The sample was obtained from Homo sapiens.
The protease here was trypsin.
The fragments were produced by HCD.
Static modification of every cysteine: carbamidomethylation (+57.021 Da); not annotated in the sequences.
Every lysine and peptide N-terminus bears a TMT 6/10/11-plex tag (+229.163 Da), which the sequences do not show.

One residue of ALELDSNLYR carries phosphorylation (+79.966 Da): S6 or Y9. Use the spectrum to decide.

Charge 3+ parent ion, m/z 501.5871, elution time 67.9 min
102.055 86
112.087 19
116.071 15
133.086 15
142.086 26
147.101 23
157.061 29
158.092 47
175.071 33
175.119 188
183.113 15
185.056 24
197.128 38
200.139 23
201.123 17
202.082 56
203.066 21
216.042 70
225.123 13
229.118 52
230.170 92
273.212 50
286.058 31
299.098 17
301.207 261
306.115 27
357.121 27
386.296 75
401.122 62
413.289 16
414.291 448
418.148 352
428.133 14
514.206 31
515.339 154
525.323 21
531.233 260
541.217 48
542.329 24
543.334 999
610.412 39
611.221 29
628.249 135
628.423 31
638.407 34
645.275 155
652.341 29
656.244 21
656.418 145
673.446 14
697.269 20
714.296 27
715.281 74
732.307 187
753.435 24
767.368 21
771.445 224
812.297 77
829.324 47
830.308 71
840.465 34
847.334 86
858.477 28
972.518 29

Modified at Y9: ALELDSNLY[Phospho]R. A modification at Y9 accounts for y2 at 418.148, y3 at 531.233 and y4 at 645.275, whereas one at S6 does not.

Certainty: 0.99
Matched peaks:
b3	543.334
b2	414.291
y2	418.148
b1	301.207
y3	531.233
b5	771.445
y1	175.119
y5	732.307
y4	645.275
a3	515.339
b4	656.418
y4-NH3	628.249
intact tag	230.170
imm. E	102.055
y6	847.334
a2	386.296
y5-NH3	715.281
y6-NH3	830.308
imm. Y(ph)	216.042
y2-NH3	401.122
int SN	202.082
int LD	229.118
a1	273.212
y1-NH3	158.092
y6-H2O	829.324
b4-H2O	638.407
b6-H2O	840.465
int DS-CO	175.071
a4	628.423
y3-NH3	514.206
b7	972.518
b6	858.477
int LY[Phospho]	357.121
y5-H2O	714.296
b5-H2O	753.435
int DS-H2O	185.056
int DS	203.066
b3-H2O	525.323
imm. R-NH3	112.087
int LD-CO	201.123